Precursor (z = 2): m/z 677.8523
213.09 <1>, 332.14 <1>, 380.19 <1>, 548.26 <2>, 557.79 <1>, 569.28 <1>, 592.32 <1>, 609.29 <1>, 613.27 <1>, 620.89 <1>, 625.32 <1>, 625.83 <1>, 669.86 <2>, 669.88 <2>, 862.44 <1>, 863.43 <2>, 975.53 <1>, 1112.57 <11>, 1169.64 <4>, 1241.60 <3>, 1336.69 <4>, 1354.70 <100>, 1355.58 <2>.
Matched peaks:
* 862.44 = y6
* 975.53 = y7 +L
* 1112.57 = y8 +H
* 1241.60 = y9 +E
* 380.19 = b3 +LEH
* 1354.70 = prec
Top candidate: LEHLTENK[+86.0368]ER (doubtful, 35%)

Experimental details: Sample from Mus musculus. The sample: material: kidney. The digest was prepared with trypsin. Data acquired on timsTOF Pro. Fragment peaks have been charge-reduced to 1+ wherever their charge could be determined.